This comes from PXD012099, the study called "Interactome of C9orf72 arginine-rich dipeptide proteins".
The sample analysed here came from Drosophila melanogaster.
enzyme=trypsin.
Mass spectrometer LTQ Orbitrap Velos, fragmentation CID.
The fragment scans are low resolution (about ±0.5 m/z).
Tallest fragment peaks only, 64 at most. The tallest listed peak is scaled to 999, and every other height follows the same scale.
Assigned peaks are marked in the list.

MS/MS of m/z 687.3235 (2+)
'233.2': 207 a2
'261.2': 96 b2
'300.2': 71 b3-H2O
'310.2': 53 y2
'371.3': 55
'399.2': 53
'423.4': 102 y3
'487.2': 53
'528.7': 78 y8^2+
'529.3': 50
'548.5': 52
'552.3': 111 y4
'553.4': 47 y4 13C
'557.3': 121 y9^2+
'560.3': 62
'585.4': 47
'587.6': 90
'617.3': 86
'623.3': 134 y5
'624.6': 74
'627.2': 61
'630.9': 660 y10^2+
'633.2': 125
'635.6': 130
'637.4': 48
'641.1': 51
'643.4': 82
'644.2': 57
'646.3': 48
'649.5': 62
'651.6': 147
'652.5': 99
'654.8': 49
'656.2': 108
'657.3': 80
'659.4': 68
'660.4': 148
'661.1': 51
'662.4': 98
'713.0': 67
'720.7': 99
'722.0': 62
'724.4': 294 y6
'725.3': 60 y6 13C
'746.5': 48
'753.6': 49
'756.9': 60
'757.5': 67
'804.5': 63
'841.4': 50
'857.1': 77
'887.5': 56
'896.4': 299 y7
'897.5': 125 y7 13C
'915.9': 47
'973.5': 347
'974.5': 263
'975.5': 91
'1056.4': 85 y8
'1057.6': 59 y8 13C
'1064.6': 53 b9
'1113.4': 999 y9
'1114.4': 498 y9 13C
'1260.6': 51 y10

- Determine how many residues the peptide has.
  A total of 11 residues.

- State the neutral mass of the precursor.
  The neutral mass is 1372.632 Da, from (m/z − 1.00728) × 2.

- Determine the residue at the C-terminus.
  Lysine, K.

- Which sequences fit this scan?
  LFGC(cam)D(cam)TAELYK (prob. 90%)

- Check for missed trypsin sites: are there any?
  No missed cleavages.